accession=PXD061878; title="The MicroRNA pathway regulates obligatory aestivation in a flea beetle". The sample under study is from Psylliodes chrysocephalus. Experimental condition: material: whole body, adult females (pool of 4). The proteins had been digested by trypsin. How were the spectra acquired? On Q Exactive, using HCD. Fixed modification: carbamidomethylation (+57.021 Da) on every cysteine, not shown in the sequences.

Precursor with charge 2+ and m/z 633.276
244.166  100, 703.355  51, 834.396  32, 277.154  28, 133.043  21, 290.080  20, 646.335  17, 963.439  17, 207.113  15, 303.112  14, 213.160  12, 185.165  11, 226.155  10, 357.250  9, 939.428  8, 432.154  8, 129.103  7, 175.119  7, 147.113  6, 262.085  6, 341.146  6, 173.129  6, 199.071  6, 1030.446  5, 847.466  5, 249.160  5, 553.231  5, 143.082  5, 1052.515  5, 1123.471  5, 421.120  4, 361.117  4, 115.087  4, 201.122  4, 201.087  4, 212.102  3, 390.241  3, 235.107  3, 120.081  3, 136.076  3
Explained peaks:
| m/z | ion |
|---|---|
| 175.119 | y1 +R |
| 646.335 | y5 |
| 703.355 | y6 +G |
| 834.396 | y7 +M |
| 963.439 | y8 +E |
| 1123.471 | y9 +C |
| 143.082 | b2 +AA |
| 303.112 | b3 +C |
| 432.154 | b4 +E |
| 553.231 | y9-H2O^2+ |
| 115.087 | a2 |
| 361.117 | int. ACE |
| 421.120 | int. CEM |
| 133.043 | imm. C(cam) |
Peptide candidates:
  AACEMGPTCLR (secure, 99%)
PTMs: only the fixed ones | Calculated monoisotopic mass: 1264.5362 Da | Bonds covered: 6 of 10 | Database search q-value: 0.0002 | Neutral mass: 1264.537 Da | Order not shown by the fragments: P7-L10